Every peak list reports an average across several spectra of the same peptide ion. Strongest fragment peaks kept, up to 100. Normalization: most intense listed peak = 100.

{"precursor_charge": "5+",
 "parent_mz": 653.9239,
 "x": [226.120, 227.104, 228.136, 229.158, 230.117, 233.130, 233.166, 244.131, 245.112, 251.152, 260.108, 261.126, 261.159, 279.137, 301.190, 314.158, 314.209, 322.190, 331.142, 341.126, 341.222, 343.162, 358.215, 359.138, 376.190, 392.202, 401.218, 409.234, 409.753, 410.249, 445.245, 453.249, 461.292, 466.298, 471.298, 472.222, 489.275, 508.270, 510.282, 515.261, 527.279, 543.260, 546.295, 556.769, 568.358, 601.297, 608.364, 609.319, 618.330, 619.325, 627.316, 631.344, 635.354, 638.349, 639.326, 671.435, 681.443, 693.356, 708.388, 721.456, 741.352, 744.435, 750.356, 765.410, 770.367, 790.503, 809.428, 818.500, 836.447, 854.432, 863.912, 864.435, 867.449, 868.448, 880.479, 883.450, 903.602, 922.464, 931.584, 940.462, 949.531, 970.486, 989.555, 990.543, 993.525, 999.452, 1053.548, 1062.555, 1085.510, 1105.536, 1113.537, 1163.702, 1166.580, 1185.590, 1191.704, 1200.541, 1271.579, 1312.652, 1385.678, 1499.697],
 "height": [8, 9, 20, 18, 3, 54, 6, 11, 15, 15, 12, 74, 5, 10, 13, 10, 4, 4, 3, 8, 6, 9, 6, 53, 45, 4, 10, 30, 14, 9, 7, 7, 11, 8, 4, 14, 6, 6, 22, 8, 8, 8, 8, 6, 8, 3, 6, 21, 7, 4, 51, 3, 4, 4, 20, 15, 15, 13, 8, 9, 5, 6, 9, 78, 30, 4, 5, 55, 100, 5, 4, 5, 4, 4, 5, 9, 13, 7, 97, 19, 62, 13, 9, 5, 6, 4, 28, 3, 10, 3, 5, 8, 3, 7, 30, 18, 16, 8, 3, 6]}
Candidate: SLIAGHMTEIMQLLN(+0.98)LDLADDSLMETPHR
Chance of being right: 99%
Alternative assignments: none
PTMs: deamidation on N15
Intensity explained: 17%
Source protein: GTP cyclohydrolase 1 (folE, P0A6T5)
Protein positions: 38-66
Explained peaks: {"y3": 409.23, "y4": 510.28, "y5": 639.33, "y6": 770.37, "y7": 883.45, "y8": 970.49, "y9": 1085.51, "y9++": 543.26, "y10": 1200.54, "y11": 1271.58, "y13": 1499.70, "y13++": 750.36, "b3": 314.21, "b9": 940.46, "b10": 1053.55, "b10++": 527.28, "b12": 1312.65, "b11-H2O": 1166.58}

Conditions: This sample is of Escherichia coli origin. Fragmented by HCD.